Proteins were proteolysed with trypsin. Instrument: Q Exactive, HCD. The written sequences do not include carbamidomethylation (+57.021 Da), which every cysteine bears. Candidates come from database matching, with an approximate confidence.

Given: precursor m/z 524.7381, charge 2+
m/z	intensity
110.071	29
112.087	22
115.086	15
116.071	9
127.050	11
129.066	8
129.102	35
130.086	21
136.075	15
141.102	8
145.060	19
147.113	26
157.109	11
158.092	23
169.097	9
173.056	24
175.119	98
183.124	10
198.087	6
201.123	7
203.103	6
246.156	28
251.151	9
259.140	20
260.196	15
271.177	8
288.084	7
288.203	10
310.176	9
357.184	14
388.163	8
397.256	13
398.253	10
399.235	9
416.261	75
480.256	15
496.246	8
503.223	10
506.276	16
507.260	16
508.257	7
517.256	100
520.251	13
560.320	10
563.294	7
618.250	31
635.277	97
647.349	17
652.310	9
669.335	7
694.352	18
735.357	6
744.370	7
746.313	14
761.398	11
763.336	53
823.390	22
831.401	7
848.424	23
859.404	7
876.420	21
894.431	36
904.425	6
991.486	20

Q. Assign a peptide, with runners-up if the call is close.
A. DGDNSYHLK (prob. 0.99)

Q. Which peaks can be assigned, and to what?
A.
| m/z | ion |
|---|---|
| 129.102 | y1-H2O+ |
| 110.071 | imm H |
| 147.113 | y1+ |
| 173.056 | b2+ |
| 876.420 | y7+ |
| 130.086 | y1-NH3+ |
| 145.060 | a2+ |
| 647.349 | y5+ |
| 136.075 | imm Y |
| 260.196 | y2+ |
| 397.256 | y3+ |
| 761.398 | y6+ |
| 560.320 | y4+ |
| 744.370 | y6-NH3+ |
| 288.084 | b3+ |

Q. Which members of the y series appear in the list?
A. y1, y2, y3, y4, y5, y6 and y7.